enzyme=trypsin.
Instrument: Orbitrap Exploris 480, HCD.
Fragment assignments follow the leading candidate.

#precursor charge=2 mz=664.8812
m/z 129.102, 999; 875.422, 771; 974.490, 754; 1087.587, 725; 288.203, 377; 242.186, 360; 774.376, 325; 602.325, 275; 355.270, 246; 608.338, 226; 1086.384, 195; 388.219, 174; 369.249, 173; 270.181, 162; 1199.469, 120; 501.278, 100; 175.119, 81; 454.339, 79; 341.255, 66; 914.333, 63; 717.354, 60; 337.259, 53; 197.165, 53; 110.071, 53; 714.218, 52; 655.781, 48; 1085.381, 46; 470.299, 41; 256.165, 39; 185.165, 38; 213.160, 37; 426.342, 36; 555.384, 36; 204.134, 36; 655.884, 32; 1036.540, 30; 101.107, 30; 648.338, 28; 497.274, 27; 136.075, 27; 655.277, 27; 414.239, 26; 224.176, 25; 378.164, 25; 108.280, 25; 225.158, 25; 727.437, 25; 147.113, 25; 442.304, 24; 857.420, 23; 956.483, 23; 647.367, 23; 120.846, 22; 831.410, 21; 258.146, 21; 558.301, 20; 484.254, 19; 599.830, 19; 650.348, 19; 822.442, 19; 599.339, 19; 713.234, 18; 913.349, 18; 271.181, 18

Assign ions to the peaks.
y1+ = 175.12; y5+ = 501.28; y6+ = 602.33; y7+ = 717.35; y8+ = 774.38; y9+ = 875.42; y10+ = 974.49; y12++ = 608.34; b2+ = 242.19; b3+ = 355.27; b4+ = 454.34; b5+ = 555.38; b7+ = 727.44; y5-NH3+ = 484.25; y10-H2O+ = 956.48; y12-H2O++ = 599.34; y12-NH3++ = 599.83; b2-H2O+ = 224.18; b2-NH3+ = 225.16; b3-H2O+ = 337.26; a4+ = 426.34; internal-IV-CO = 185.17; internal-IV = 213.16; internal-VTG = 258.15; internal-KIV = 341.26; internal-KIVT = 442.30; immonium K = 101.11

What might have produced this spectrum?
{"IKIVTGDTPGTAR": 0.99}

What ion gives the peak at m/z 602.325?
The m/z 602.325 peak is y6+, meaning the last 6 residues (TPGTAR), charge 1+.